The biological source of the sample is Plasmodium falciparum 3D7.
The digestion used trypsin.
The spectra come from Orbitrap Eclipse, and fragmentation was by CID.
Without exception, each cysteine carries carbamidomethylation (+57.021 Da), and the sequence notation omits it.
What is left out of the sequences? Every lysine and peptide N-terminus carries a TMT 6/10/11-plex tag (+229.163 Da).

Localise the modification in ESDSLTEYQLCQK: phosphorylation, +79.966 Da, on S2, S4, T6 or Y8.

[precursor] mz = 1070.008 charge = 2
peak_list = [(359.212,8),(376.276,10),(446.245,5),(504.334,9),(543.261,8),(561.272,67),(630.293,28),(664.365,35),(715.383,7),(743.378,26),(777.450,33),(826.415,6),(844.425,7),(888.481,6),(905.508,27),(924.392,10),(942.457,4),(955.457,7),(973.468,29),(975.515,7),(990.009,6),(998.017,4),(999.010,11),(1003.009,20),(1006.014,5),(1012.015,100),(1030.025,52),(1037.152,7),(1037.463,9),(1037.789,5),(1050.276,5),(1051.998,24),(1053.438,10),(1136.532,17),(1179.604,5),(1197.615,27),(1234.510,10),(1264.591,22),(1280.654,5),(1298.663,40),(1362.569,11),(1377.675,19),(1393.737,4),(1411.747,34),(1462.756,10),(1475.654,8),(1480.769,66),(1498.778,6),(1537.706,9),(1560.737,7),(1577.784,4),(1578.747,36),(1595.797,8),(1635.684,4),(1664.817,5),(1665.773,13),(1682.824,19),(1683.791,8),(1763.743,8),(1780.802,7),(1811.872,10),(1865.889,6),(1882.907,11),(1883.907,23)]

Localization to S4 is in line with b2 at 446.245, b3 at 561.272 and y10 at 1578.747; localization to S2 is not. A modification at S4 accounts for y8 at 1298.663 and y9 at 1411.747, whereas one at T6 does not. Placement on S4 fits y7 at 1197.615, y8 at 1298.663 and y9 at 1411.747; placement on Y8 does not. Position of the modification: S4. Written out: ESDS(+79.97)LTEYQLCQK.

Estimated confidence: very high
Fragment matches: y1 at 376.276, y2 at 504.334, y3 at 664.365, y4 at 777.450, y5 at 905.508, y7 at 1197.615, y8 at 1298.663, y9 at 1411.747, y10 at 1578.747, y12 at 1780.802, b1 at 359.212, b2 at 446.245, b3 at 561.272, b8 at 1234.510, b9 at 1362.569, b10 at 1475.654, b11 at 1635.684, b12 at 1763.743, y5-NH3 at 888.481, y7-H2O at 1179.604, y8-H2O at 1280.654, y9-H2O at 1393.737, y10-H3PO4 at 1480.769, y10-H2O at 1560.737, y11-H3PO4 at 1595.797, y12-H3PO4 at 1682.824, b3-H2O at 543.261, b4-H3PO4 at 630.293, b5-H3PO4 at 743.378, b6-H3PO4 at 844.425, b6-H2O at 924.392, b7-H3PO4 at 973.468, b7-H2O at 1053.438, b8-H3PO4 at 1136.532, b9-H3PO4 at 1264.591, b10-H3PO4 at 1377.675, b11-H3PO4 at 1537.706, b12-H3PO4 at 1665.773